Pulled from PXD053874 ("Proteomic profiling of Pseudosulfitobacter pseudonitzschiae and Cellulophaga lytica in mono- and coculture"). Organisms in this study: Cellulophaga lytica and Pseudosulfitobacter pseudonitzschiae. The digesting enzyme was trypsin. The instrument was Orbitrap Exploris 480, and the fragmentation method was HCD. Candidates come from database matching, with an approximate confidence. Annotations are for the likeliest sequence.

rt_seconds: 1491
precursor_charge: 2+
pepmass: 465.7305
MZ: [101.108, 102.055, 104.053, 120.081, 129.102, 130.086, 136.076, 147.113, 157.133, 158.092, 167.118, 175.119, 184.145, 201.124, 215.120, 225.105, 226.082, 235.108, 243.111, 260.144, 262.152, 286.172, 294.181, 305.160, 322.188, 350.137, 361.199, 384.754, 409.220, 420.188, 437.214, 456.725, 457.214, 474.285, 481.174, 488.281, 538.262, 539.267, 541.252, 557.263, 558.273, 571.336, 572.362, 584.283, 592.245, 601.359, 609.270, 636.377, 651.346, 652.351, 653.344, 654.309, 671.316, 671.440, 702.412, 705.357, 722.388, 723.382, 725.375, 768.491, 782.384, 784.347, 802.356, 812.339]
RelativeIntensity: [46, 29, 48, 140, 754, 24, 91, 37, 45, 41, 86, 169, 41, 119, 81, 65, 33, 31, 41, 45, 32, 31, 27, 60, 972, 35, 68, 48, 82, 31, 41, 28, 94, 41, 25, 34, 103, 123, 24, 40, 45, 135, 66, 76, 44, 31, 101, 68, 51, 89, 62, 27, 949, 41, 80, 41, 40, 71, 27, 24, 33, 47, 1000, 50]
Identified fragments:
101.108,a1
104.053,imm. M
120.081,imm. F
158.092,y1-NH3
175.119,y1
235.108,int SF
260.144,b2
305.160,y2-NH3
322.188,y2
350.137,int SFD
420.188,y3-NH3
437.214,y3
456.725,precursor-H2O^2
457.214,precursor-NH3^2
481.174,int MSFD
584.283,y4
592.245,b5-NH3
609.270,b5
671.316,y5
784.347,y6-H2O
802.356,y6
Potential peptides: {"KMSFDFR": "confident"}
PTMs: none | Monoisotopic mass: 929.4429 Da | Error: +3.8 ppm | Share of listed intensity explained: 57% | Bond coverage: 6 of 6 | Protein: Deoxyribose-phosphate aldolase (Celly_2649, F0R9X1) | Protein positions: 42-48 | Neutral mass: 929.446 Da | Stretches of unproven order: none